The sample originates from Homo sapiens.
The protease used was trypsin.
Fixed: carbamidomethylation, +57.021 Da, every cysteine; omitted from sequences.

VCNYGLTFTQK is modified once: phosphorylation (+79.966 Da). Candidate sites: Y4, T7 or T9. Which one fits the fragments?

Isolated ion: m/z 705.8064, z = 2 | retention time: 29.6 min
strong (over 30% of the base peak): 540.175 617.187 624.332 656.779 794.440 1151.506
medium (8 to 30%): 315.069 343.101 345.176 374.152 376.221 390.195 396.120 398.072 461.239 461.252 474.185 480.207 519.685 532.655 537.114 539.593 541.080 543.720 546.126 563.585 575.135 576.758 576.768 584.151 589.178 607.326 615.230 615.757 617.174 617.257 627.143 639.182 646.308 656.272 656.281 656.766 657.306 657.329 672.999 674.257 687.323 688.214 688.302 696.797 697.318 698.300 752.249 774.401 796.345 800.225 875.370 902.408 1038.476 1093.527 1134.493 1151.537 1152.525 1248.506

The observation of b4 at 617.174, y5 at 624.332 and y7 at 794.440 is consistent with Y4 and inconsistent with T7. There is a fit between b4 at 617.174, y5 at 624.332 and y7 at 794.440 and Y4, and none between b4 at 617.174, y5 at 624.332 and y7 at 794.440 and T9. Y4 bears the modification, and the peptide is VCNY[+79.9663]GLTFTQK.

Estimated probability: 0.90
Identified fragments: 376.221 y3, 624.332 y5, 794.440 y7, 1151.506 y9, 656.272 y10(2+), 374.152 b3, 617.174 b4, 589.178 a4, 696.797 prec-H2O(2+)